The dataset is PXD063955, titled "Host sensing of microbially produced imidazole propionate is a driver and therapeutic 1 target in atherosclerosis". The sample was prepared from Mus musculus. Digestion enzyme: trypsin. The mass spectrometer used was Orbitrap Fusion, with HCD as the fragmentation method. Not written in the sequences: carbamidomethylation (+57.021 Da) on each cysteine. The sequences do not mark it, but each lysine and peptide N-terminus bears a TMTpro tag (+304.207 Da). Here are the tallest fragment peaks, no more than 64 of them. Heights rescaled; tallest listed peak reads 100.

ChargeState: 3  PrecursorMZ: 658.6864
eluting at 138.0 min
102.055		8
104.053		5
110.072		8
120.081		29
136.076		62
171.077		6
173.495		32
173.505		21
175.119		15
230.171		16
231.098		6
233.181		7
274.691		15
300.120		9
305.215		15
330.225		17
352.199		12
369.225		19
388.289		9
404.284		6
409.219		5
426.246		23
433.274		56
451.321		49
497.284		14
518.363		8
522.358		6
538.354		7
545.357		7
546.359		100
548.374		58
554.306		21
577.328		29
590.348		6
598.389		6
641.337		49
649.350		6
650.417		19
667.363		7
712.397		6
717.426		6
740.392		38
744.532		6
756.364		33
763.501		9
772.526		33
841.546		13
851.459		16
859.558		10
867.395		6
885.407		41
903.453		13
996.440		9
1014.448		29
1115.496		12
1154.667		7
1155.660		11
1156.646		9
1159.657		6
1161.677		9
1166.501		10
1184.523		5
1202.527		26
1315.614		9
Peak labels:
y1: 175.119
y3: 369.225
y4: 426.246
y5: 497.284
y6: 554.306
y7: 641.337
y8: 756.364
y9: 885.407
y10: 1014.448
y11: 1115.496
y12: 1202.527
y13: 1315.614
b1: 433.274
b2: 546.359
b4: 772.526
b5: 859.558
y3-NH3: 352.199
y4-NH3: 409.219
y9-H2O: 867.395
y10-H2O: 996.440
y12-H2O: 1184.523
b5-H2O: 841.546
a2: 518.363
a4: 744.532
TE internal: 231.098
immonium E: 102.055
intact tag: 305.215
Shortlist:
1. QILLSTEEDSGAGPPR (confident)
Modifications: only the fixed ones
Calculated monoisotopic mass: 1973.0390 Da
Bonds covered: 14 of 15
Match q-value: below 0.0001
Taxon: Mus musculus
Observed mass: 1973.037 Da
Stretches of unproven order: none